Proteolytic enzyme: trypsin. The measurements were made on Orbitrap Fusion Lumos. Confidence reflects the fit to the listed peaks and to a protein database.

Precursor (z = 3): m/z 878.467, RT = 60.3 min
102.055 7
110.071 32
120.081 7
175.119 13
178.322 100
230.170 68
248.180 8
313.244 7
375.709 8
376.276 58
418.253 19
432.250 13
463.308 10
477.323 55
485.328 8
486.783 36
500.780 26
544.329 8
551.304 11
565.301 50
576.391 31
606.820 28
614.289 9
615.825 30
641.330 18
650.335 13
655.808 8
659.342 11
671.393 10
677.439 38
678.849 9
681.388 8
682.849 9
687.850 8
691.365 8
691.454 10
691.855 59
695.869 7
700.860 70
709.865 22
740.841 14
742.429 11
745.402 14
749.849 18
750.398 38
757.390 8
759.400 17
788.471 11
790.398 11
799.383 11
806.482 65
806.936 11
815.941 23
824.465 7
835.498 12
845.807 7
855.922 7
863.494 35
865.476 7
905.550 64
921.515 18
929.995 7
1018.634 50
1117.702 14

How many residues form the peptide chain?
Residues: 20.

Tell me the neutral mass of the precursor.
Applying (m/z − 1.00728) × 3 yields 2632.379 Da.

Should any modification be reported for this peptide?
Yes, this peptide carries a TMT 6/10/11-plex tag on the N-terminus, phosphorylation on S6 and a TMT 6/10/11-plex tag on K20.

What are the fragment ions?
376.28	y1
477.32	y2
576.39	y3
677.44	y4
806.48	y5
905.55	y6
1018.63	y7
1117.70	y8
544.33	b4
681.39	b5
614.29	b9 2+
788.47	y5-H2O
375.71	b6-H3PO4 2+
863.49	b7-H3PO4
432.25	b7-H3PO4 2+
500.78	b8-H3PO4 2+
565.30	b9-H3PO4 2+
615.83	b10-H3PO4 2+
655.81	b10-H2O 2+
659.34	b11-H3PO4 2+
709.87	b12-H3PO4 2+
749.85	b12-H2O 2+
759.40	b13-H3PO4 2+
799.38	b13-H2O 2+
815.94	b14-H3PO4 2+
855.92	b14-H2O 2+
865.48	b15-H3PO4 2+
930.00	b16-H3PO4 2+
845.81	precursor-H3PO4 3+
102.06	Imm-E
110.07	Imm-H
230.17	intact tag

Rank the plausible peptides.
[+229.1629]-LSGGHS[+79.9663]LHETSTVLVETVTK[+229.1629] - secure

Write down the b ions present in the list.
b4, b5 and b9.